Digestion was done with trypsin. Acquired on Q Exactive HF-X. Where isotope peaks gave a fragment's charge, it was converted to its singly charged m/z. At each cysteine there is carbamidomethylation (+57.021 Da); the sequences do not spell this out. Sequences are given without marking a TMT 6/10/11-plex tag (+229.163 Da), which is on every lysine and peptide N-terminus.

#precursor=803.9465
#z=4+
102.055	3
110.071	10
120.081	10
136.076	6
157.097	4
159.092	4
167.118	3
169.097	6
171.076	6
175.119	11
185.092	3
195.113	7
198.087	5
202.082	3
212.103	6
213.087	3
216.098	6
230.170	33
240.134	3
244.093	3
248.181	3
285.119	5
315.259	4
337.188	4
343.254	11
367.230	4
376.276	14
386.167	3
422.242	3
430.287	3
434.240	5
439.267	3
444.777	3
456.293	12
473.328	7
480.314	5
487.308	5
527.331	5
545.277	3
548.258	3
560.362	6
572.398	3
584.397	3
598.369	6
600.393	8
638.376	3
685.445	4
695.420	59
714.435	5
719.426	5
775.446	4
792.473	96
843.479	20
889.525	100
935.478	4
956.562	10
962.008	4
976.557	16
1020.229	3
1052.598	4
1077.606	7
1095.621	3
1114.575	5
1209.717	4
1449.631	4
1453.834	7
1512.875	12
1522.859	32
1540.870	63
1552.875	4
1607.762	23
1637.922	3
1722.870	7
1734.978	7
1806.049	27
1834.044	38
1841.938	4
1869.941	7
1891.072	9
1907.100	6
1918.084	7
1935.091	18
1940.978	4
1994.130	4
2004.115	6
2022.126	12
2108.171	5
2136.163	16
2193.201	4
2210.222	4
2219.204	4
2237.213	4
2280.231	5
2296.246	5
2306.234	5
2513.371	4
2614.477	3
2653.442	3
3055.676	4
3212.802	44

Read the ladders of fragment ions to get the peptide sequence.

The precursor m/z of 803.9465 at charge 4+ translates to a neutral mass of 3211.757 Da.

We read the y series from the C-terminus, starting from water plus a proton (19.018):
y1 175.119: +156.101 = R
y? 456.293: +281.174 = a stretch of undetermined residues
y? 527.331: +71.038 = A
y? 598.369: +71.038 = A
y? 695.420: +97.051 = P
y? 792.473: +97.053 = P
y? 889.525: +97.052 = P
y? 976.557: +87.032 = S
y? 1077.606: +101.049 = T
Spacing between the final y ion and MH+: 2135.16 = a stretch of undetermined residues

b ions in order from the N-terminus, measured from a proton (1.007):
b1 343.254: +342.247 = L/I with the terminal +229.16
b2 430.287: +87.033 = S
b3 487.308: +57.021 = G
b4 600.393: +113.085 = L/I
b5 714.435: +114.042 = N
b6 843.479: +129.044 = E
b7 956.562: +113.083 = L/I
b9 1209.717: +253.155 = a gap consistent with P + R
b11 1453.834: +244.117 = a gap consistent with F + P, or L/I + M
b12 1540.870: +87.036 = S
b13 1637.922: +97.052 = P
b14 1734.978: +97.056 = P
b15 1834.044: +99.066 = V
b16 1935.091: +101.047 = T
b17 2022.126: +87.035 = S
b18 2136.163: +114.037 = N
b19 2237.213: +101.050 = T

Sequence with mass gaps: LSGLNEL{253.155}{244.117}SPPVTSNTSPPPAA{281.174}R. Leu and Ile weigh the same, so both are written L.

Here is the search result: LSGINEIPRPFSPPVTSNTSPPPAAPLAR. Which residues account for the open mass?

Gap 253.155 -> PR (253.154)
Gap 244.117 -> PF (244.121)
Gap 281.174 -> PLA (281.174)
Whole peptide: calculated 3211.756 Da, measured 3211.757.

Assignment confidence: 99%
Ions assigned: 175.12: y1 | 456.29: y4 | 527.33: y5 | 598.37: y6 | 695.42: y7 | 792.47: y8 | 889.53: y9 | 976.56: y10 | 1077.61: y11 | 343.25: b1 | 430.29: b2 | 487.31: b3 | 600.39: b4 | 714.44: b5 | 843.48: b6 | 956.56: b7 | 1209.72: b9 | 1453.83: b11 | 1540.87: b12 | 1637.92: b13 | 1734.98: b14 | 1834.04: b15 | 1935.09: b16 | 2022.13: b17 | 2136.16: b18 | 2237.21: b19 | 439.27: y4-NH3 | 775.45: y8-NH3 | 1522.86: b12-H2O | 2004.12: b17-H2O | 2219.20: b19-H2O | 2306.23: b20-H2O | 315.26: a1 | 572.40: a4 | 1512.88: a12 | 1806.05: a15 | 1907.10: a16 | 1994.13: a17 | 2108.17: a18 | 157.10: int SP-CO | 167.12: int PP-CO | 169.10: int PA | 185.09: int SP | 195.11: int PP | 198.09: int NT-H2O | 202.08: int SN | 216.10: int NT | 240.13: int PAA | 244.09: int NE | 337.19: int PPAA | 434.24: int PPPAA | 102.06: immonium E | 120.08: immonium F | 230.17: whole tag